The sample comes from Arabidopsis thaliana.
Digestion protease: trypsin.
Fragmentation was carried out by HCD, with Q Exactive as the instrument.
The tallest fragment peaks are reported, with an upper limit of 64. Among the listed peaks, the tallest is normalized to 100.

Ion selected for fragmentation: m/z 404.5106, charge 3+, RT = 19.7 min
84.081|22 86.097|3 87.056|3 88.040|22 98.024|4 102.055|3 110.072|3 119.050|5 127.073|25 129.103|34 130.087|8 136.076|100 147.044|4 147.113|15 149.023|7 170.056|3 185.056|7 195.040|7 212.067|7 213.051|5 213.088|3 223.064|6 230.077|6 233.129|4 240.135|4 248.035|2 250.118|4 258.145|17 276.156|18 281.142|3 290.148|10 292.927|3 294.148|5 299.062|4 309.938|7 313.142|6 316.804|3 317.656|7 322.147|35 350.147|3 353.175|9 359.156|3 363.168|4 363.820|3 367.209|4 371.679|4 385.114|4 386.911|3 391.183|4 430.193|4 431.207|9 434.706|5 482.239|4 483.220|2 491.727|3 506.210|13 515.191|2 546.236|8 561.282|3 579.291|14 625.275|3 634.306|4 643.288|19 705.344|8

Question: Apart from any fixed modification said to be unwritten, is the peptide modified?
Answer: Modifications to report: none.

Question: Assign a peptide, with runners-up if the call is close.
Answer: DNNYAKDDEK - 0.99

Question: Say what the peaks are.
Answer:
y1 +K	147.113
y2 +E	276.156
y3 +D	391.183
y4 +D	506.210
y5 +K	634.306
y5²⁺	317.656
y6 +A	705.344
y6²⁺	353.175
y7²⁺ +Y	434.706
y8²⁺ +N	491.727
b2 +DN	230.077
y1-H2O	129.103
y1-NH3	130.087
y2-H2O	258.145
y8-NH3²⁺	483.220
b2-H2O	212.067
b2-NH3	213.051
a1	88.040
internal KDD	359.156
internal AKDD	430.193
K-NH3 immonium	84.081
N immonium	87.056
E immonium	102.055
Y immonium	136.076

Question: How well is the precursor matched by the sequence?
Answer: Error in ppm: -0.2 (calculated m/z 404.5107).

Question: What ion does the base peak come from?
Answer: That's Y immonium at m/z 136.076, in other words the immonium ion of tyrosine.

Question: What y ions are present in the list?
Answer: y1, y2, y3, y4, y5, y6, y7 and y8.